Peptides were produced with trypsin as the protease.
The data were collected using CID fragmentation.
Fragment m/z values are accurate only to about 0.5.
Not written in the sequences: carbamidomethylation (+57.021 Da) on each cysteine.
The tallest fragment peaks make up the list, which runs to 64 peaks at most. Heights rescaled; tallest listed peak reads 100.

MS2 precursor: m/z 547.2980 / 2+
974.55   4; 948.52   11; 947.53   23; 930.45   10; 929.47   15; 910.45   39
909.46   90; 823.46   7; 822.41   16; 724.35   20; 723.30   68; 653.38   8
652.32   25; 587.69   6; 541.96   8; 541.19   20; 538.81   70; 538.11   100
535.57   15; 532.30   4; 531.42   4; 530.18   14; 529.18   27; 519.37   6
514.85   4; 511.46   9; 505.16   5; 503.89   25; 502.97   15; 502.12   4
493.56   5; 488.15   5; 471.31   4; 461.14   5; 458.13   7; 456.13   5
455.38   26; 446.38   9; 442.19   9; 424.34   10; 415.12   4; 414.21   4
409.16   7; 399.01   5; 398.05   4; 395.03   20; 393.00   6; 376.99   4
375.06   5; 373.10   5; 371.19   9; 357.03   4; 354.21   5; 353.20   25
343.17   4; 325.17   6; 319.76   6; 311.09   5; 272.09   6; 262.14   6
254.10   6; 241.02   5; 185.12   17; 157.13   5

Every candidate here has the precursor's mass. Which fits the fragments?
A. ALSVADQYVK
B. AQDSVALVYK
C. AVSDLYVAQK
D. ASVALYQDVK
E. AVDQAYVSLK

A fits best.

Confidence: 99%
Peak identities: 409.16 y3 | 652.32 y5 | 723.30 y6 | 822.41 y7 | 909.46 y8 | 455.38 y8++ | 185.12 b2 | 272.09 b3 | 371.19 b4 | 442.19 b5 | 947.53 b9 | 519.37 y4-H2O | 446.38 y8-H2O++ | 502.97 y9-H2O++ | 254.10 b3-H2O | 353.20 b4-H2O | 424.34 b5-H2O | 929.47 b9-H2O | 157.13 a2 | 343.17 a4 | 414.21 a5 | 538.11 p-H2O++ | 653.38 y5 M+1 | 724.35 y6 M+1 | 823.46 y7 M+1 | 910.45 y8 M+1 | 948.52 b9 M+1